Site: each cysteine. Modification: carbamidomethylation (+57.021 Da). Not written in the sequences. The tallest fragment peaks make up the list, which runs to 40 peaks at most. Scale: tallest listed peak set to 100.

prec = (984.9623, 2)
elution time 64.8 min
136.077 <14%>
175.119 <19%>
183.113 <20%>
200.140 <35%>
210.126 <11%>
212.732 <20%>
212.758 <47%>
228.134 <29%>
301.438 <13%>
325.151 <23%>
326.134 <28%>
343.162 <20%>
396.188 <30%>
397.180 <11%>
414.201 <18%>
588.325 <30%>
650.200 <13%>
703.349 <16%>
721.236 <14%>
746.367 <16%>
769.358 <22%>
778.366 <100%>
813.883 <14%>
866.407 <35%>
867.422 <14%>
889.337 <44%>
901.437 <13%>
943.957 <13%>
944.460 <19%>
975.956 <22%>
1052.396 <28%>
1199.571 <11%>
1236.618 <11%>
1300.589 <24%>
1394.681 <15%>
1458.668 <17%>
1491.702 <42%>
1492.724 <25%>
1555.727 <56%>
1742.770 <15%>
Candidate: QVDAPGTTM(ox)SVYDNWIR [confident, 99%]
Modifications: oxidation on M9; Chemical formula: C85H129N23O29S; Precursor mass error: +2.7 ppm; Share of listed intensity explained: 60%; Bond coverage: 9 of 16; Protein: Aminopeptidase NAALADL1 (naaladl1, A2BGQ8); Taxon: Danio rerio; Precursor neutral mass: 1967.910 Da; Order taken from the database: Q1-V2, G6-T7, T8-V11, N14-I16
Fragment annotation:
136.077 <14%> = Imm-Y
175.119 <19%> = y_1
183.113 <20%> = ?
200.140 <35%> = a_2
210.126 <11%> = b_2-H2O
212.732 <20%> = ?
212.758 <47%> = ?
228.134 <29%> = b_2
301.438 <13%> = ?
325.151 <23%> = b_3-H2O
326.134 <28%> = b_3-NH3
343.162 <20%> = b_3
396.188 <30%> = b_4-H2O
397.180 <11%> = ?
414.201 <18%> = b_4
588.325 <30%> = y_4
650.200 <13%> = ?
703.349 <16%> = y_5
721.236 <14%> = ?
746.367 <16%> = y_13-CH4SO++
769.358 <22%> = y_13-H2O++
778.366 <100%> = y_13++
813.883 <14%> = y_14++
866.407 <35%> = y_6
867.422 <14%> = ?
889.337 <44%> = ?
901.437 <13%> = ?
943.957 <13%> = ?
944.460 <19%> = ?
975.956 <22%> = precursor-H2O++
1052.396 <28%> = ?
1199.571 <11%> = ?
1236.618 <11%> = ?
1300.589 <24%> = y_10
1394.681 <15%> = ?
1458.668 <17%> = y_12
1491.702 <42%> = ?
1492.724 <25%> = ?
1555.727 <56%> = y_13
1742.770 <15%> = ?

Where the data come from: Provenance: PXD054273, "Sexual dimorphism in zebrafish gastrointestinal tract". Origin (species): Danio rerio. Conditions of this sample: material: gastrointestinal tract. enzyme=trypsin. The peptide ions were fragmented by HCD; the mass spectrometer was Q Exactive HF.